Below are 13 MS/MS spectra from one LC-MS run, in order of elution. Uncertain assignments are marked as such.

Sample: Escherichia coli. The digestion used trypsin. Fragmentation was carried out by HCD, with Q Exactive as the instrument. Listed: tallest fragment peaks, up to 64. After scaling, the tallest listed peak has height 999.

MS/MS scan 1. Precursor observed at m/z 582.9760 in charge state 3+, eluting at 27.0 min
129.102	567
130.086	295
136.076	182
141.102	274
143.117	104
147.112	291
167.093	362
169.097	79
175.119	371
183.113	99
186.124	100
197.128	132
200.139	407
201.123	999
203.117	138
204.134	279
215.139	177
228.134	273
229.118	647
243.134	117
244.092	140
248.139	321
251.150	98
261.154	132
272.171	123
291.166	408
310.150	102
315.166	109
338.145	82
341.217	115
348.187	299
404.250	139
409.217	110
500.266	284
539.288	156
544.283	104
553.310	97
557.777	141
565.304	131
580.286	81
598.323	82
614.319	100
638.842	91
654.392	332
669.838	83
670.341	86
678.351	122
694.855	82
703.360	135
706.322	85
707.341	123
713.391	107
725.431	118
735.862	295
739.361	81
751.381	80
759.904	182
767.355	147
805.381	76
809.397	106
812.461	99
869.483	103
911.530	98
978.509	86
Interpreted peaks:
147.112  y1 +K
204.134  y2 +G
291.166  y3 +S
404.250  y4 +I
713.391  y7 +TAH
812.461  y8 +V
911.530  y9 +V
553.310  y10²⁺ +H[Carbamidomethyl]
638.842  y12²⁺ +NG
703.360  y13²⁺ +E
759.904  y14²⁺ +L
229.118  b2 +VE
129.102  y1-H2O
130.086  y1-NH3
186.124  y2-H2O
694.855  y13-NH3²⁺
201.123  a2
310.150  TAH internal
409.217  VTAH internal
Leading candidate: VELENGH[Carbamidomethyl]VVTAHISGK - 0.70; alternatively something unlisted - 0.30

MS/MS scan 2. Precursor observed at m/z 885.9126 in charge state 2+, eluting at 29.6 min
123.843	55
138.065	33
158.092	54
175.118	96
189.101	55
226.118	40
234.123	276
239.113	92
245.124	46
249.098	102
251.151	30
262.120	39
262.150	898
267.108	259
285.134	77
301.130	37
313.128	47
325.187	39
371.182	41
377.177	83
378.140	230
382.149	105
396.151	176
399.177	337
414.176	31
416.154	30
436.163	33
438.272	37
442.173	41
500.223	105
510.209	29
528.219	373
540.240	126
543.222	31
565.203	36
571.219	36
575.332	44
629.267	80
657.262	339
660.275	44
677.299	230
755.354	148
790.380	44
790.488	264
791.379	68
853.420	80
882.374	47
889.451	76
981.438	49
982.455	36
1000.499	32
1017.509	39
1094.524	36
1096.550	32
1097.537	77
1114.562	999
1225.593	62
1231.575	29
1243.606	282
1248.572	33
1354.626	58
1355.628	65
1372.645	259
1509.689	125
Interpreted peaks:
175.118  y1 +R
262.150  y2 +S
377.177  y3 +D
540.240  y4 +Y
677.299  y5 +H
790.380  y6 +L
889.451  y7 +V
1017.509  y8 +Q
1114.562  y9 +P
1243.606  y10 +E
1372.645  y11 +E
262.120  b2 +[Carbamidomethyl]-GF
399.177  b3 +H
528.219  b4 +E
657.262  b5 +E
882.374  b7 +PQ
981.438  b8 +V
1094.524  b9 +L
1231.575  b10 +H
158.092  y1-NH3
245.124  y2-NH3
660.275  y5-NH3
1096.550  y9-H2O
1097.537  y9-NH3
1225.593  y10-H2O
1354.626  y11-H2O
1355.628  y11-NH3
510.209  b4-H2O
234.123  a2
371.182  a3
500.223  a4
629.267  a5
226.118  PQ internal
239.113  HE-CO internal
249.098  HE-H2O internal
251.151  LH internal
267.108  HE internal
285.134  FH internal
301.130  HY internal
325.187  PQV internal
378.140  HEE-H2O internal
396.151  HEE internal
414.176  FHE internal
416.154  HYD internal
438.272  PQVL internal
543.222  FHEE internal
575.332  PQVLH internal
Leading candidate: [Carbamidomethyl]-GFHEEPQVLHYDSR - 0.75; alternatively something unlisted - 0.25

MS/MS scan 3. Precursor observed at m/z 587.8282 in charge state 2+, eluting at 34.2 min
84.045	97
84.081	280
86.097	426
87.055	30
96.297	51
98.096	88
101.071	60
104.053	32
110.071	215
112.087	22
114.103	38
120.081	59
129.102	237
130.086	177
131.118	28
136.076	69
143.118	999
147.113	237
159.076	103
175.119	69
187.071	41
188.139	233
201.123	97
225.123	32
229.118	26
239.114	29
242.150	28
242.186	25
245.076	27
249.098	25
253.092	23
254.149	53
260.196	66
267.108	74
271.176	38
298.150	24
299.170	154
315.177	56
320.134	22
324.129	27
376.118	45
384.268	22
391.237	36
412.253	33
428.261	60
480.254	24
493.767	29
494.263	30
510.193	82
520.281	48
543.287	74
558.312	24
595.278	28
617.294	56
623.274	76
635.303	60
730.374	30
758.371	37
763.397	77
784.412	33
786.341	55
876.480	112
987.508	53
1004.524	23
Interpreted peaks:
147.113  y1 +K
260.196  y2 +L
391.237  y3 +M
520.281  y4 +E
635.303  y5 +D
763.397  y6 +K
876.480  y7 +L
299.170  b2 +[Carbamidomethyl]-LQ
412.253  b3 +L
784.412  b6 +KDE
129.102  y1-H2O
130.086  y1-NH3
242.186  y2-H2O
617.294  y5-H2O
987.508  y8-NH3
493.767  y8-H2O²⁺
494.263  y8-NH3²⁺
143.118  a1
271.176  a2
242.150  QL internal
245.076  DE internal
376.118  DEM internal
84.045  immonium E-H2O
84.081  immonium K-NH3
86.097  immonium L/I
101.071  immonium Q
104.053  immonium M
Leading candidate: [Carbamidomethyl]-LQLKDEMLK - 0.75; alternatively something unlisted - 0.25

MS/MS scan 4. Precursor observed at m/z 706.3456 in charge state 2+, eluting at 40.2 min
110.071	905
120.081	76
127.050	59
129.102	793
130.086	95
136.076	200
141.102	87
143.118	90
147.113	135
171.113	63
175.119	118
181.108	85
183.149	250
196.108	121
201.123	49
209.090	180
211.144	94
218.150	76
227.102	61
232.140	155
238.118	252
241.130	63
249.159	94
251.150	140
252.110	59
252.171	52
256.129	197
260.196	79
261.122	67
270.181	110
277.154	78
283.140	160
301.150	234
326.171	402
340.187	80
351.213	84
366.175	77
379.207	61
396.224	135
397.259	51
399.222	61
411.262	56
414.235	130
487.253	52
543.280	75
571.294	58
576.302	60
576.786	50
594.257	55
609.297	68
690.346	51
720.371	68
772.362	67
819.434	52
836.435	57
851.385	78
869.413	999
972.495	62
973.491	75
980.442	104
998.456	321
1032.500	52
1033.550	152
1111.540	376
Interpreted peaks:
175.119  y1 +R
232.140  y2 +G
609.297  y5 +FTE
772.362  y6 +Y
869.413  y7 +P
998.456  y8 +E
1111.540  y9 +L
301.150  b2 +[Carbamidomethyl]-DK
414.235  b3 +L
543.280  b4 +E
980.442  y8-H2O
283.140  b2-H2O
396.224  b3-H2O
340.187  LEP internal
120.081  immonium F
136.076  immonium Y
Leading candidate: [Carbamidomethyl]-DKLEPYFTEGR - 0.40; alternatively DK[Carbamidomethyl]LEPYFTEGR - 0.25; alternatively D[Carbamidomethyl]KLEPYFTEGR - 0.10; alternatively something unlisted - 0.25

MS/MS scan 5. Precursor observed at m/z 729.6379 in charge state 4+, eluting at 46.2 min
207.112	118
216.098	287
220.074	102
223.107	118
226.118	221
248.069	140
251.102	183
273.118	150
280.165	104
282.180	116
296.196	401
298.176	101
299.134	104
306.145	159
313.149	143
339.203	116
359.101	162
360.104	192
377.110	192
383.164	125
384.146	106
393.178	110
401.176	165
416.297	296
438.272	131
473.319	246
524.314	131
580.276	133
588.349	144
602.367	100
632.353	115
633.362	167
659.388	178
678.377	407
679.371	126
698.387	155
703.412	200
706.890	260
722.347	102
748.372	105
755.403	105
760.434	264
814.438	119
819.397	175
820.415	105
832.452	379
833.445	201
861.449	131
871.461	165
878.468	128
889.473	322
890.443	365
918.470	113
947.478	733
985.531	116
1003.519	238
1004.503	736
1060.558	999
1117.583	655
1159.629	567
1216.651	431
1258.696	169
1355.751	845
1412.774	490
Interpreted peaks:
416.297  y3 +IKR
602.367  y5 +AD
703.412  y6 +T
832.452  y7 +E
947.478  y8 +D
1060.558  y9 +I
1159.629  y10 +V
1258.696  y11 +V
1355.751  y12 +P
678.377  y12²⁺
814.438  y15²⁺ +GNT
878.468  y17²⁺ +GA
306.145  b3 +AAY
393.178  b4 +S
1004.503  b10
820.415  b18-H2O²⁺
273.118  GNT internal
280.165  TPV-H2O internal
282.180  PAI internal
296.196  PVV internal
298.176  TPV internal
313.149  NTP internal
339.203  PAIG internal
438.272  PAIGV internal
Leading candidate: AAYSSGK[Carboxymethyl]PAIGVGAGNTPVVIDETADIKR - 0.35; alternatively something unlisted - 0.65

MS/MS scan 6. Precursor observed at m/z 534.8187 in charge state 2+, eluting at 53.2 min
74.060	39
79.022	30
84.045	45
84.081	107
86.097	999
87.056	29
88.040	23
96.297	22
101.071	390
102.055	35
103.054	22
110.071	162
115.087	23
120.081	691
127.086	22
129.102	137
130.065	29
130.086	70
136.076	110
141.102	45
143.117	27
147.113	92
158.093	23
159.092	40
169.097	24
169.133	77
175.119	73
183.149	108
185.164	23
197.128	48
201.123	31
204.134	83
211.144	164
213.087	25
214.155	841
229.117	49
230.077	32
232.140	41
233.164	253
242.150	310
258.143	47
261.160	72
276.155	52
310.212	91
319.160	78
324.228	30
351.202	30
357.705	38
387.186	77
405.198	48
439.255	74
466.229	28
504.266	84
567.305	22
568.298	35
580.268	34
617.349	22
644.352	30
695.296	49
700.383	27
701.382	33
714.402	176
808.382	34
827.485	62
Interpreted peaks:
147.113  y1 +K
276.155  y2 +E
405.198  y3 +E
504.266  y4 +V
617.349  y5 +L
714.402  y6 +P
357.705  y6²⁺
827.485  y7 +L
242.150  b2 +[Carbamidomethyl]-AL
129.102  y1-H2O
130.086  y1-NH3
258.143  y2-H2O
387.186  y3-H2O
101.071  a1
214.155  a2
183.149  LP-CO internal
201.123  VE-CO internal
211.144  LP internal
229.117  VE internal
310.212  PLV internal
324.228  LLP internal
439.255  PLVE internal
568.298  PLVEE internal
84.045  immonium E-H2O
84.081  immonium K-NH3
86.097  immonium L/I
102.055  immonium E
Leading candidate: [Carbamidomethyl]-ALLPLVEEK - 0.70; alternatively something unlisted - 0.30

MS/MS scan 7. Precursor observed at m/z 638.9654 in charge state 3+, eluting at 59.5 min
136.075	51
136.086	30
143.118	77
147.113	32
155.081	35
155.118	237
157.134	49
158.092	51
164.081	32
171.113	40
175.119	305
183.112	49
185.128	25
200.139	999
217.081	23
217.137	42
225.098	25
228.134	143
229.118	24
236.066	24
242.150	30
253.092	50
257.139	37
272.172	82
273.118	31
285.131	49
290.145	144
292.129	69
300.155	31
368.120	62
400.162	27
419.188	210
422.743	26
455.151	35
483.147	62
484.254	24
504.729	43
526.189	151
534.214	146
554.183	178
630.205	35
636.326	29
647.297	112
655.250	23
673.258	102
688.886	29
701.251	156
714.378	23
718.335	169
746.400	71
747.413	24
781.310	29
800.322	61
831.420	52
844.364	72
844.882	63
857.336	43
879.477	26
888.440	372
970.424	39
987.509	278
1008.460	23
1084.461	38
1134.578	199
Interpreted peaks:
175.119  y1 +R
290.145  y2 +D
419.188  y3 +E
534.214  y4 +D
647.297  y5 +I
718.335  y6 +A
831.420  y7 +L
888.440  y8 +G
987.509  y9 +V
1134.578  y10 +F
636.326  y11²⁺ +H
228.134  b2 +[Carbamidomethyl]-GL
781.310  b7
1084.461  b10 +FVG
158.092  y1-NH3
273.118  y2-NH3
200.139  a2
143.118  GL-CO internal
157.134  LA-CO internal
171.113  GL internal
185.128  LA internal
225.098  DH-CO internal
229.118  ID internal
242.150  GLA internal
253.092  DH internal
300.155  LAD internal
368.120  DDH internal
400.162  DHF internal
483.147  DDDH internal
Leading candidate: [Carbamidomethyl]-GLADDDHFVGLAIDEDR - 0.65; alternatively something unlisted - 0.35

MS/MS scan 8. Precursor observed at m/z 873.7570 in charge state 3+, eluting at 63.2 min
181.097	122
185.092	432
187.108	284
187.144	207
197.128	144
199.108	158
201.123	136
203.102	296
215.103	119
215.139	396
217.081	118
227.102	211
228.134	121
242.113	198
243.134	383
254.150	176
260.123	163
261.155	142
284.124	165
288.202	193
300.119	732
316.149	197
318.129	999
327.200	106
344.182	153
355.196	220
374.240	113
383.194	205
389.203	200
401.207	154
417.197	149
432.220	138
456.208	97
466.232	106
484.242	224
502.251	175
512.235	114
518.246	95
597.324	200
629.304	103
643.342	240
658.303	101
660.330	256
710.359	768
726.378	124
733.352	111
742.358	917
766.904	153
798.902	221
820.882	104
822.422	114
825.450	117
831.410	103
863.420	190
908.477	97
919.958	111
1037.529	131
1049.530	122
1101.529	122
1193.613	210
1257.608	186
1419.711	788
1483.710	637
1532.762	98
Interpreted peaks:
374.240  y3 +NIK
643.342  y6 +PGD
831.410  y7 +M[Carbamidomethyl]
203.102  b2 +TT
318.129  b3 +D
417.197  b4 +V
518.246  b5 +T
1257.608  b12
185.092  b2-H2O
300.119  b3-H2O
658.303  b7-H2O
389.203  a4
242.113  TGT-H2O internal
260.123  TGT internal
284.124  PEG internal
316.149  TDV internal
344.182  TIE internal
383.194  PEGV internal
512.235  PEGVE internal
Leading candidate: TTDVTGTIELPEGVEM[Oxidation]VM[Carbamidomethyl]PGDNIK - 0.35; alternatively something unlisted - 0.65

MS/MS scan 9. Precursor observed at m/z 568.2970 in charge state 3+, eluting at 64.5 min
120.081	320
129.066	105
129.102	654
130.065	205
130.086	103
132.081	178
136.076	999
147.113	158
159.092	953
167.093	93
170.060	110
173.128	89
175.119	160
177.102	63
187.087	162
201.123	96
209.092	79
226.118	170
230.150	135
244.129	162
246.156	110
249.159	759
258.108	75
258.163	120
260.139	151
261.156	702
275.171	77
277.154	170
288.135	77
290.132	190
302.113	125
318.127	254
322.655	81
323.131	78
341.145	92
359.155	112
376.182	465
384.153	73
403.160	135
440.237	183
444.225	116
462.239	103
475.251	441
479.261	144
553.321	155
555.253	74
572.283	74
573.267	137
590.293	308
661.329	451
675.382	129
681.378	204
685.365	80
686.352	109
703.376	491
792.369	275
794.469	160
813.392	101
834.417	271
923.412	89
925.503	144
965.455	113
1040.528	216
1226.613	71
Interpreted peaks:
175.119  y1 +R
246.156  y2 +A
440.237  y3 +H[Carbamidomethyl]
553.321  y4 +I
681.378  y5 +Q
794.469  y6 +L
925.503  y7 +M
1040.528  y8 +D
1226.613  y9 +W
277.154  b2 +YI
249.159  a2
403.160  TWD internal
136.076  immonium Y
159.092  immonium W
Leading candidate: YIVTWDMLQIH[Carbamidomethyl]AR - 0.75; alternatively something unlisted - 0.25

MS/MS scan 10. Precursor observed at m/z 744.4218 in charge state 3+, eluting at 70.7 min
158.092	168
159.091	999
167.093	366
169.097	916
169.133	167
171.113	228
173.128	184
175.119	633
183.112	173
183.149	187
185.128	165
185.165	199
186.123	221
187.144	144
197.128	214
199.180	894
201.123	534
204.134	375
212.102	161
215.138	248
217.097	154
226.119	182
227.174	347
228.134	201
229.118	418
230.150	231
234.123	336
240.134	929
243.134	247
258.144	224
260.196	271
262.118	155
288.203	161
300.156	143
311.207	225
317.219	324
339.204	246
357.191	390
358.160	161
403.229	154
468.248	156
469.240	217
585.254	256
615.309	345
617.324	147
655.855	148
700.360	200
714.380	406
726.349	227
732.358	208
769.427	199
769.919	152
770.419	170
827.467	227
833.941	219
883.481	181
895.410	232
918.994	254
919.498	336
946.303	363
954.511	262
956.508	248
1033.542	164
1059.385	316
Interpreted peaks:
204.134  y1 +K[Carbamidomethyl]
317.219  y2 +L
655.855  y12²⁺
769.427  y15²⁺ +GGL
833.941  y16²⁺ +E
883.481  y17²⁺ +V
918.994  y18²⁺ +A
954.511  y19²⁺ +A
227.174  b2 +LI
186.123  y1-H2O
199.180  a2
919.498  y18²⁺+i
Leading candidate: LIPAAVEGGLHQIETASGAVLK[Carbamidomethyl] - 0.25; alternatively LIPAAVEGGLH[Carbamidomethyl]QIETASGAVLK - 0.10; alternatively something unlisted - 0.65

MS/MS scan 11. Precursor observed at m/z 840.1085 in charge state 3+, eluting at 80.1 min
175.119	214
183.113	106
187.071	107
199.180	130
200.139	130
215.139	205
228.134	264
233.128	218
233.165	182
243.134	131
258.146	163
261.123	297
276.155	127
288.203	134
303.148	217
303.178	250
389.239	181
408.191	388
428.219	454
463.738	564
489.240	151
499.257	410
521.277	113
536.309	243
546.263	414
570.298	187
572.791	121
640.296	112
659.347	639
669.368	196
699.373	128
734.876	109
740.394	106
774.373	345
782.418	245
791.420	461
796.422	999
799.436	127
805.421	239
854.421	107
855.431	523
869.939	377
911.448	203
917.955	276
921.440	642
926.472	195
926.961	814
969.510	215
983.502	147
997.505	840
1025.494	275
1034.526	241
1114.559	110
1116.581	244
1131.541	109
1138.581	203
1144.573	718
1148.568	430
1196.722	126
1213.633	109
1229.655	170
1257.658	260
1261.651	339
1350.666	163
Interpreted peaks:
175.119  y1 +R
303.178  y2 +Q
489.240  y4 +GE
546.263  y5 +G
659.347  y6 +L
774.373  y7 +D
921.440  y8 +F
1034.526  y9 +L
1148.568  y10 +N
1261.651  y11 +I
570.298  b5
669.368  b6 +V
855.431  b8 +AD
428.219  b8²⁺
926.472  b9 +A
463.738  b9²⁺
997.505  b10 +A
499.257  b10²⁺
1144.573  b11 +F
572.791  b11²⁺
1257.658  b12 +I
799.436  b15²⁺ +INL
1131.541  y10-NH3
969.510  a10
1116.581  a11
1229.655  a12
187.071  GE internal
200.139  IN-CO internal
228.134  IN internal
Leading candidate: [Carbamidomethyl]-RLGGEVADAAFIINLFDLGGEQR - 0.55; alternatively RLGGE[Carbamidomethyl]VADAAFIINLFDLGGEQR - 0.05; alternatively something unlisted - 0.40

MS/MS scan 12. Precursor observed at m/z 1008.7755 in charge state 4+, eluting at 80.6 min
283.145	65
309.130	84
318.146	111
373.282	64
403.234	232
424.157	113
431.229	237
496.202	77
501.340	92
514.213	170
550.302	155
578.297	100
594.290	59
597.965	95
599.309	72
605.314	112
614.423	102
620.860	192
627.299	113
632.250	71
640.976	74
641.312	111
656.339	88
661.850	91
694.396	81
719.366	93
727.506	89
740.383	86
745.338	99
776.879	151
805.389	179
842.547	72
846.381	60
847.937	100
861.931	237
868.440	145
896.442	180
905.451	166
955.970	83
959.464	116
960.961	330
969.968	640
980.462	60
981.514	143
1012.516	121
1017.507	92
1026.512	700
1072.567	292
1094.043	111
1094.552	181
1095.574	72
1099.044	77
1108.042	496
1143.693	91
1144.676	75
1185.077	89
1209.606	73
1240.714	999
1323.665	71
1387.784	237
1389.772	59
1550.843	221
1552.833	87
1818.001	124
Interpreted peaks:
373.282  y3 +LLK
501.340  y4 +Q
614.423  y5 +L
727.506  y6 +I
1240.714  y11
620.860  y11²⁺
1387.784  y12 +F
694.396  y12²⁺
1550.843  y13 +Y
1818.001  y16 +PGI
309.130  b2 +H[Carbamidomethyl]N
424.157  b3 +D
632.250  b5 +AH
745.338  b6 +L
846.381  b7 +T
959.464  b8 +L
1209.606  b10 +IH
605.314  b10²⁺
661.850  b11²⁺ +I
719.366  b12²⁺ +D
776.879  b13²⁺ +D
805.389  b14²⁺ +G
861.931  b15²⁺ +L
905.451  b16²⁺ +S
969.968  b17²⁺ +E
1026.512  b18²⁺ +L
1108.042  b19²⁺ +Y
1185.077  b21²⁺ +PG
896.442  b16-H2O²⁺
960.961  b17-H2O²⁺
1017.507  b18-H2O²⁺
1099.044  b19-H2O²⁺
318.146  YPG internal
431.229  LYPG internal
514.213  PATED internal
578.297  PGIYF internal
627.299  PATEDI internal
Leading candidate: H[Carbamidomethyl]NDAHLTLIHIDDGLSELYPGIYFPATEDILQLLK - 0.65; alternatively [Carbamidomethyl]-HNDAHLTLIHIDDGLSELYPGIYFPATEDILQLLK - 0.05; alternatively something unlisted - 0.30

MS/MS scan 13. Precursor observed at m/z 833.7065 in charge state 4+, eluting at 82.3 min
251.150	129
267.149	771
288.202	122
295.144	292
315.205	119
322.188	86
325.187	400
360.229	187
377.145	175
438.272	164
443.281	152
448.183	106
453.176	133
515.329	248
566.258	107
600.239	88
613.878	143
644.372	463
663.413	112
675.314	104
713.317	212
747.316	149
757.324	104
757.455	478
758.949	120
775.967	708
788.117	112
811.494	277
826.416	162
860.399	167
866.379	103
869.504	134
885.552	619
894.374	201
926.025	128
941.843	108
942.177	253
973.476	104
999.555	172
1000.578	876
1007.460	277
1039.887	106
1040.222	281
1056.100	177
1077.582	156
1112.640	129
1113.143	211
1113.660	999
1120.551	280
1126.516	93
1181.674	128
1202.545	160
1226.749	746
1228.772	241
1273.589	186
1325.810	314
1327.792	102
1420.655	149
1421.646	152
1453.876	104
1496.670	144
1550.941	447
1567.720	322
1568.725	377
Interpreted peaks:
288.202  y2 +IR
515.329  y4 +QV
644.372  y5 +E
757.455  y6 +I
885.552  y7 +K
443.281  y7²⁺
1000.578  y8 +D
1113.660  y9 +L
1226.749  y10 +L
613.878  y10²⁺
1325.810  y11 +V
663.413  y11²⁺
1453.876  y12 +Q
1550.941  y13 +P
775.967  y13²⁺
811.494  y14²⁺ +A
926.025  y16²⁺ +ND
999.555  y17²⁺ +F
1056.100  y18²⁺ +L
1112.640  y19²⁺ +L
941.843  y24³⁺
1039.887  y26³⁺ +FF
360.229  b3 +LVF
251.150  HL internal
267.149  FF-CO internal
295.144  FF internal
322.188  AHL internal
325.187  PQV internal
377.145  FND internal
438.272  PQVL internal
448.183  FNDA internal
453.176  DEAH internal
942.177  y24³⁺+i
1040.222  y26³⁺+i
1113.143  y19²⁺+i
Leading candidate: LVFFFDEAHLLFNDAPQVLLDKIEQVIR isolated at M+2 - 0.99
Species: Escherichia coli | Residues whose order the peaks leave open: L1-V2, F5-H9, N13-D14, Q25-V26, I27-R28